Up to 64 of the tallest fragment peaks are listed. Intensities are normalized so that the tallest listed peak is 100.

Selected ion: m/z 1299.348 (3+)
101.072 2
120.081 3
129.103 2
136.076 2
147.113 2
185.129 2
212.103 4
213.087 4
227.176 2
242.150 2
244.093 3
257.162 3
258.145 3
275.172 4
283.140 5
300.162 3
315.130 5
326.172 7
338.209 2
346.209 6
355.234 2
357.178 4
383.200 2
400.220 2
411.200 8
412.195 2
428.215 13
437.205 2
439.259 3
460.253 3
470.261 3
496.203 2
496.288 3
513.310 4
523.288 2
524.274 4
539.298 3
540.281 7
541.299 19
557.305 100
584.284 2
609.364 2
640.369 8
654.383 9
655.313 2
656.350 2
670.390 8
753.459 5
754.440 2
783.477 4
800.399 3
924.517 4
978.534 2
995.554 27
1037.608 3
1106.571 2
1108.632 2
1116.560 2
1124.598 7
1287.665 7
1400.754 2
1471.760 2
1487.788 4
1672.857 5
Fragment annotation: 147.113 is y(1)+; 275.172 is y(2)+; 346.209 is y(3)+; 460.253 is y(4)+; 557.305 is y(5)+; 670.390 is y(6)+; 783.477 is y(7)+; 995.554 is y(9)+; 1124.598 is y(10)+; 1287.665 is y(11)+; 1400.754 is y(12)+; 1487.788 is y(13)+; 1672.857 is y(15)+; 185.129 is b(2)+; 428.215 is b(4)+; 541.299 is b(5)+; 654.383 is b(6)+; 753.459 is b(7)+; 924.517 is b(10)+; 1037.608 is b(11)+; 1108.632 is b(12)+; 129.103 is y(1)-H2O+; 257.162 is y(2)-H2O+; 258.145 is y(2)-NH3+; 540.281 is y(5)-NH3+; 978.534 is y(9)-NH3+; 523.288 is b(5)-H2O+; 524.274 is b(5)-NH3+; 400.220 is a(4)+; 212.103 is PN internal; 213.087 is PD internal; 227.176 is LI internal; 242.150 is QL internal; 244.093 is DQ internal; 283.140 is PNA internal; 315.130 is ADQ internal; 326.172 is PDL internal; 355.234 is QLI internal; 357.178 is DQL internal; 411.200 is PNAQ internal; 439.259 is PDLI internal; 470.261 is DQLI internal; 101.072 is imm(Q); 120.081 is imm(F); 136.076 is imm(Y)
Proposed peptide: IADQLIVGGGIANTFVAAQGNNVGQSLYEPDLIPNAQK
Match confidence: almost certain
Molecular formula: C172H275N47O56; Explained intensity: 87%; Bonds covered: 21 of 37; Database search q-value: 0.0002

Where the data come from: Proteolysis was carried out with trypsin. The mass spectrometer was Q Exactive.